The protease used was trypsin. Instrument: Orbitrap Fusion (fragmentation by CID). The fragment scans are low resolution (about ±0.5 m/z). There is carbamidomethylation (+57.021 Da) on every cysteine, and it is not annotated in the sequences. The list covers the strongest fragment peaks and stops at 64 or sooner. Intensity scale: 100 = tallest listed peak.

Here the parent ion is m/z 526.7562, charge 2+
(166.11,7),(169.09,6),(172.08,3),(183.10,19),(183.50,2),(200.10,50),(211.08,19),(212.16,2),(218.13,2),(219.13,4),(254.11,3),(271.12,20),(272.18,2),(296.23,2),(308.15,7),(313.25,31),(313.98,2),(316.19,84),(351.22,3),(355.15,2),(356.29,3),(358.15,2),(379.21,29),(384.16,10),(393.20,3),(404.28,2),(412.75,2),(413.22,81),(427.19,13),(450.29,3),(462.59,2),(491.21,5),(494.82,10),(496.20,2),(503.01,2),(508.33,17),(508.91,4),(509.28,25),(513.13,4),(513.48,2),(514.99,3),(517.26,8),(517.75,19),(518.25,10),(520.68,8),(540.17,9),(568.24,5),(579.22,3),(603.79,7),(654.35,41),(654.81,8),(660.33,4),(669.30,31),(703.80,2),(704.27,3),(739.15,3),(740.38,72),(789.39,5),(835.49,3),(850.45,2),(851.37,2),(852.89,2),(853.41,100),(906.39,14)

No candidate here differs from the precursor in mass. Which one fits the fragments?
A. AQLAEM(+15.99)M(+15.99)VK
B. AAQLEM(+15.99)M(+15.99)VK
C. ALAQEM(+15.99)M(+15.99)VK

Answer: A
Ion matches (b and y): 14 for A, 9 for B and 9 for C.

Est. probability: 0.99
Peak identities:
* 853.41 = y7
* 740.38 = y6
* 200.10 = b2
* 313.25 = b3
* 669.30 = y5
* 271.12 = y4++
* 517.75 = prec-H2O++
* 183.10 = b2-NH3
* 906.39 = b8
* 427.19 = y7++
* 384.16 = b4
* 540.17 = y4
* 491.21 = y8++
* 789.39 = b7-H2O
* 513.13 = b5
* 660.33 = b6
* 393.20 = y3
* 835.49 = y7-H2O
* 356.29 = a4
* 172.08 = a2
* 296.23 = b3-NH3
* 496.20 = b5-NH3